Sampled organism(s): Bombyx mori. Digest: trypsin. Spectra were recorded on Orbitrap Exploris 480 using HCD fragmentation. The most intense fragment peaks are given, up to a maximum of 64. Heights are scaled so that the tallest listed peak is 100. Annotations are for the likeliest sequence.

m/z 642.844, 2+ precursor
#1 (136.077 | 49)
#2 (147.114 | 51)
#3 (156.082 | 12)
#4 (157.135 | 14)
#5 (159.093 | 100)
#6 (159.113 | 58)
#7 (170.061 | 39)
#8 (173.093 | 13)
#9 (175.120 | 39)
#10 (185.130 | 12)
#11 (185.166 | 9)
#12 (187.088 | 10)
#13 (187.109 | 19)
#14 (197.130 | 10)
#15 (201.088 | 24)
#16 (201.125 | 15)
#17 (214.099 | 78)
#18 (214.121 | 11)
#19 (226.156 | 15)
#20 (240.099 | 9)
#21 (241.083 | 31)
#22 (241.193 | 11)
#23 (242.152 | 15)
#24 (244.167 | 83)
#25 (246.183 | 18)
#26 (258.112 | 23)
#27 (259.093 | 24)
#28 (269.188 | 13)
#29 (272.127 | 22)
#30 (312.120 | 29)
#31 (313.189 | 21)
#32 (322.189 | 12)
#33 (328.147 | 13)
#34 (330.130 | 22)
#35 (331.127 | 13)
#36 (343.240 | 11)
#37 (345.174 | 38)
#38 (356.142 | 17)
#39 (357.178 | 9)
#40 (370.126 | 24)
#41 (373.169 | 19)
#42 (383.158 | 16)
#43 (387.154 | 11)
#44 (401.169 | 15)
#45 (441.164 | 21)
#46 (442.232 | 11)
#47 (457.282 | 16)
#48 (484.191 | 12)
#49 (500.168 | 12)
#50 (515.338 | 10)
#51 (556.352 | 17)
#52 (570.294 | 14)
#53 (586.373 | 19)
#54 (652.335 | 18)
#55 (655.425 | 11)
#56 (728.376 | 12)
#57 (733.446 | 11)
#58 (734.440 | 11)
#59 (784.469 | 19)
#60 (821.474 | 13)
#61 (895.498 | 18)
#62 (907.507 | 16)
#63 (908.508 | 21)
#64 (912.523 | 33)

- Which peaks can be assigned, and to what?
  159.09 imm(W) | 244.17 y2 | 147.11 y1 | 345.17 a2 | 912.52 y8 | 313.19 internal-VVN | 373.17 b2 | 784.47 y7 | 895.50 y8-NH3 | 556.35 y5 | 457.28 y4 | 226.16 y2-H2O | 484.19 b3-NH3 | 442.23 internal-EVVN | 655.43 y6 | 343.24 y3 | 357.18 internal-QEV

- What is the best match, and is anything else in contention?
  WWQEVVNVPK
Probability correct: 0.99

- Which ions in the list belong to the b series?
  b2.

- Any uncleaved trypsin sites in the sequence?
  Zero missed sites.

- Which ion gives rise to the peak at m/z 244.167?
  The peak at m/z 244.167 belongs to y2, i.e. the last 2 residues (PK), charge 1+.